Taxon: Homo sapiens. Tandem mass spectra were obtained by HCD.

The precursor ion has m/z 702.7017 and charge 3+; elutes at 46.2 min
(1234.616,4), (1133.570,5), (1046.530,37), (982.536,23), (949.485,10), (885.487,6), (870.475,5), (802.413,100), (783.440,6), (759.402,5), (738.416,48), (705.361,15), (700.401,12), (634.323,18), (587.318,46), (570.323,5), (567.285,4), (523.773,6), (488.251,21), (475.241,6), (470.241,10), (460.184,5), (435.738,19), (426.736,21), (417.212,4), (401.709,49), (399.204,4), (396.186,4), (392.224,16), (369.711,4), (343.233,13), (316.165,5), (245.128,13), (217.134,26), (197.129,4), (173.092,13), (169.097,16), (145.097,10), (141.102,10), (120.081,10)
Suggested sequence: ATPAFTAVLTSPFPASGM[Oxidation]PVK
Match probability: 98%
Runners-up: -
PTMs: oxidation on M18; Molecular formula: C97H152N22O28S; Intensity explained: 86%; Taxon: Homo sapiens; Precursor neutral mass: 2105.083 Da; Residues the ladder does not order: A1-T2, P3-F5, T6-V8, S16-M18, P19-K21
Peak identities:
(1234.616,4) "y12", (1133.570,5) "y11", (1046.530,37) "y10", (982.536,23) "y10-CH4SO", (949.485,10) "y9", (885.487,6) "y9-CH4SO", (870.475,5) "unassigned", (802.413,100) "y8", (783.440,6) "unassigned", (759.402,5) "b8", (738.416,48) "y8-CH4SO", (705.361,15) "y7", (700.401,12) "unassigned", (634.323,18) "y6", (587.318,46) "internal PAFTAV", (570.323,5) "y6-CH4SO", (567.285,4) "y11^2", (523.773,6) "y10^2", (488.251,21) "b5", (475.241,6) "y9^2", (470.241,10) "b5-H2O", (460.184,5) "internal PASGM[Oxidation]", (435.738,19) "unassigned", (426.736,21) "unassigned", (417.212,4) "internal TPAF", (401.709,49) "y8^2", (399.204,4) "unassigned", (396.186,4) "unassigned", (392.224,16) "unassigned", (369.711,4) "y8-CH4SO^2", (343.233,13) "y3", (316.165,5) "internal PAF", (245.128,13) "internal PF", (217.134,26) "internal PF-CO", (197.129,4) "internal PV", (173.092,13) "b2", (169.097,16) "internal PA", (145.097,10) "a2", (141.102,10) "internal PA-CO", (120.081,10) "immonium F"